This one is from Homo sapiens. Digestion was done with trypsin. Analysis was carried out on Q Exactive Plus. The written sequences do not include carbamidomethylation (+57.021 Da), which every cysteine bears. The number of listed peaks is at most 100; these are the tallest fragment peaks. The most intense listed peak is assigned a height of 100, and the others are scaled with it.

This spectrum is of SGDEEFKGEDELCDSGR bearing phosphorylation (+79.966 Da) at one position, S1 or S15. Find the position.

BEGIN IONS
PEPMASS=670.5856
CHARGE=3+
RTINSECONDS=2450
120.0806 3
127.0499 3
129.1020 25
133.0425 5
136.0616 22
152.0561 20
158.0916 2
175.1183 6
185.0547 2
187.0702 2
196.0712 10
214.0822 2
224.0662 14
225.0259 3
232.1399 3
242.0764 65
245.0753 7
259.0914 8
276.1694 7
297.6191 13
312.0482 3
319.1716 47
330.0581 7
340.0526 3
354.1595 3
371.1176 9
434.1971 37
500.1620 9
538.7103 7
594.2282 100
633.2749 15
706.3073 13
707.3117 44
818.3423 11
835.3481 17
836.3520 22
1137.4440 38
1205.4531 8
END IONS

On the basis of y3 at 319.1716, y5 at 594.2282 and y6 at 707.3117, the site that fits is S1, not S15. The modification is on S1: S[+79.9663]GDEEFKGEDELCDSGR.

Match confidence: very high, 99%
What each peak is:
m/z 120.0806: imm. F
m/z 127.0499: b2-H3PO4
m/z 133.0425: imm. C(cam)
m/z 158.0916: y1-NH3
m/z 175.1183: y1
m/z 187.0702: int. GE
m/z 225.0259: b2
m/z 232.1399: y2
m/z 242.0764: b3-H3PO4
m/z 245.0753: int. DE
m/z 259.0914: int. EE
m/z 276.1694: int. FK
m/z 297.6191: y5++
m/z 319.1716: y3
m/z 340.0526: b3
m/z 354.1595: y6++
m/z 371.1176: b4-H3PO4
m/z 434.1971: y4
m/z 500.1620: b5-H3PO4
m/z 538.7103: b10-H3PO4++
m/z 594.2282: y5
m/z 633.2749: y11++
m/z 707.3117: y6
m/z 818.3423: y7-H2O
m/z 836.3520: y7
m/z 1137.4440: y10
m/z 1205.4531: b11-H3PO4